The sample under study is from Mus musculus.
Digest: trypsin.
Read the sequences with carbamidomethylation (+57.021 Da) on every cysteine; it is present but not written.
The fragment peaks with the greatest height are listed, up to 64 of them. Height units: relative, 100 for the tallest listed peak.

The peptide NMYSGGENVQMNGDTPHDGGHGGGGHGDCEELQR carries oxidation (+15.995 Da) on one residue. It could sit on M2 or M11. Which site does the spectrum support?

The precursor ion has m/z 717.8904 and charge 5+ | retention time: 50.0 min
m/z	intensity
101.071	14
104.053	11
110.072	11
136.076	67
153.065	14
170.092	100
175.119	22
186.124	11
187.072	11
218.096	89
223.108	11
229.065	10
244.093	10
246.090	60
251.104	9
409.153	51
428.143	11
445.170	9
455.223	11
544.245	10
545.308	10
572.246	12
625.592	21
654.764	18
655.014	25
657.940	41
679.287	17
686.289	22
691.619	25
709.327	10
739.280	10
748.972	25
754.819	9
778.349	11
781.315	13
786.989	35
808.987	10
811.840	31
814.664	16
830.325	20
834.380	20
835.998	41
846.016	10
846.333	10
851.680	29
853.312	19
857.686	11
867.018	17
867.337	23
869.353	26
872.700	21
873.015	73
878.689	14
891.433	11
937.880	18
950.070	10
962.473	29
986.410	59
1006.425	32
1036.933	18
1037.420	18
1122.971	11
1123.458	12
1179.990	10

The signal assigned to b2 at 246.090, b3 at 409.153 and y24³⁺ at 835.998 is compatible with M11 and not with M2. M11 carries the modification: NMYSGGENVQM[Oxidation]NGDTPHDGGHGGGGHGDCEELQR.

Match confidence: 99%
What each peak is: y1 +R = 175.119; y4 +ELQ = 545.308; y6 +CE = 834.380; y8 +GD = 1006.425; y9²⁺ +H = 572.246; y13²⁺ = 686.289; y14²⁺ +H = 754.819; y16²⁺ +GG = 811.840; y17²⁺ +D = 869.353; y18²⁺ +H = 937.880; y18³⁺ = 625.592; y19²⁺ +P = 986.410; y19³⁺ = 657.940; y20²⁺ +T = 1036.933; y20³⁺ = 691.619; y22²⁺ +GD = 1122.971; y22³⁺ = 748.972; y23²⁺ +N = 1179.990; y23³⁺ = 786.989; y24³⁺ +M[Oxidation] = 835.998; y25³⁺ +Q = 878.689; b2 +NM = 246.090; b3 +Y = 409.153; b7 = 739.280; b8 +N = 853.312; b2-NH3 = 229.065; a2 = 218.096; int(GE) = 187.072; int(YS-CO) = 223.108; int(EN) = 244.093; int(YS) = 251.104; imm. Q = 101.071; imm. M = 104.053; imm. H = 110.072; imm. Y = 136.076
Apparently also in the isolation window: SGQTVALVGNSGCGK, charge 2, m/z 717.85; its peaks: y7 = 679.287; y8 = 778.349; y9 = 891.433; y10 = 962.473